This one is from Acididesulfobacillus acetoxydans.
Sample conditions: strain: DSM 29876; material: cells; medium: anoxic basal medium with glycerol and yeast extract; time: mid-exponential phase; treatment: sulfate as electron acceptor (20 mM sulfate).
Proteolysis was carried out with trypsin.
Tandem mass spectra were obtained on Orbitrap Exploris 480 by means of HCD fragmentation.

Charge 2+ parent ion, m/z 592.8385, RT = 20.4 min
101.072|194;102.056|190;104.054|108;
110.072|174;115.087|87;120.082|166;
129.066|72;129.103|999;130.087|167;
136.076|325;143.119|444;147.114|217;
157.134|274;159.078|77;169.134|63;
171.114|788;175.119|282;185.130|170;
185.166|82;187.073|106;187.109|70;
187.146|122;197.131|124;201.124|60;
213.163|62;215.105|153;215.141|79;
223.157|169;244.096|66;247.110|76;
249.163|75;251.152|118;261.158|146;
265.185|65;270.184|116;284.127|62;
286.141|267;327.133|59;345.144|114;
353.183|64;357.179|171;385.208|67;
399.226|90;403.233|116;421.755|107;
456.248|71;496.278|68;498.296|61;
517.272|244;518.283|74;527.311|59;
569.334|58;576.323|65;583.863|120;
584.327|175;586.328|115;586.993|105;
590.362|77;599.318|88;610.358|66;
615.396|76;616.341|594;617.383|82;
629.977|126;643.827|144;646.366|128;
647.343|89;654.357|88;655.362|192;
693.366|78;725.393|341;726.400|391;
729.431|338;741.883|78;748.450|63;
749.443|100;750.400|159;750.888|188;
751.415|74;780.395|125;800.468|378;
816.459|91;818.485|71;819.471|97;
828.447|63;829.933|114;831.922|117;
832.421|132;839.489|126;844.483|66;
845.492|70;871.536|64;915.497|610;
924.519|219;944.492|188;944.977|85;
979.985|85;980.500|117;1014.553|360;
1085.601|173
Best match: VAVDAIVNAANK - secure, 99%
Modifications: none
Chemical formula: C51H89N15O17
Theoretical neutral mass: 1183.6561 Da
Precursor mass error: +5.4 ppm
Share of listed intensity explained: 44%
Cleavages seen: 10 of 11
Source protein: Macro domain protein (DEACI_0411, A0A8S0Y1V8)
Residues: 23-34
Protein's organism: Acididesulfobacillus acetoxydans
Observed mass: 1183.662 Da
Order taken from the database: none
Peak assignments:
147.114 → y1
261.158 → y2
403.233 → y4
517.272 → y5
616.341 → y6
729.431 → y7
800.468 → y8
915.497 → y9
1014.553 → y10
1085.601 → y11
171.114 → b2
270.184 → b3
385.208 → b4
456.248 → b5
569.334 → b6
924.519 → b10
129.103 → y1-H2O
130.087 → y1-NH3
599.318 → y6-NH3
143.119 → a2
584.327 → precursor-NH3 2+
286.141 → int(AVD)
357.179 → int(AVDA)
399.226 → int(VDAI)